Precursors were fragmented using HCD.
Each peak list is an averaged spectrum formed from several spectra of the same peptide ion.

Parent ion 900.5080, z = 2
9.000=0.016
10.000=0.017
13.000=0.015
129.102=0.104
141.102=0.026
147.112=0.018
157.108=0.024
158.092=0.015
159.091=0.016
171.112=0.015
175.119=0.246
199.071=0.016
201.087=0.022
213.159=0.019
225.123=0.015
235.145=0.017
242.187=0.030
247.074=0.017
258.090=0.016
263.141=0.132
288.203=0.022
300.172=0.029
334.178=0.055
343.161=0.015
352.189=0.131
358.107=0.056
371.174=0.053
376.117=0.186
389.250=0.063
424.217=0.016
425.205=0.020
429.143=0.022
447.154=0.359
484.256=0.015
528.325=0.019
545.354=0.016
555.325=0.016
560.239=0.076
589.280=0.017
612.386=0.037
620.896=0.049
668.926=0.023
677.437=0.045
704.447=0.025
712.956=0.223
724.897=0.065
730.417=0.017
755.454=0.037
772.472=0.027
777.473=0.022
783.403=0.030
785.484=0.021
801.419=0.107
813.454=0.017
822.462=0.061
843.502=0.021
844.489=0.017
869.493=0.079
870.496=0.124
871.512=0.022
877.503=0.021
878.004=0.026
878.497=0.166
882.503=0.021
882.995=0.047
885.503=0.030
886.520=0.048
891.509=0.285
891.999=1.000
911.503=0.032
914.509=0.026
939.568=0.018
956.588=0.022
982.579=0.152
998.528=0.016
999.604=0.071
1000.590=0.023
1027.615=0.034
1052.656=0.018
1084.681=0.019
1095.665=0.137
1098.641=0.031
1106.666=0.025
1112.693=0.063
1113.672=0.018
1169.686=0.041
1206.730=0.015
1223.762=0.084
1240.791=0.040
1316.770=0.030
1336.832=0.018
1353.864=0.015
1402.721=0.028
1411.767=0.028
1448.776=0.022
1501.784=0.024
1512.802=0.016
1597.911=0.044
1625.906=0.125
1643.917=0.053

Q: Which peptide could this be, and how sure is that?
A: LPC[Carbamidomethyl]LFAAGVVADNILVK
Confidence in the match: 99%

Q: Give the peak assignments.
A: y1 +K 147.112, y8 871.512, y10 +GV 1027.615, y11 +A 1098.641, y12 +A 1169.686, y13 +F 1316.770, b3 +LPC[Carbamidomethyl] 371.174, b4 +L 484.256, y1-H2O 129.102, precursor-H2O²⁺ 891.509, precursor-NH3²⁺ 891.999, DNI internal 343.161, PC[Carbamidomethyl]LFA internal 589.280

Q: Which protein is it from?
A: Uncharacterized protein YffR (yffR, P76549), residues 75 to 91.

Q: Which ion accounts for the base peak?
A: The ion precursor-NH3²⁺ accounts for m/z 891.999: the whole peptide after loss of ammonia.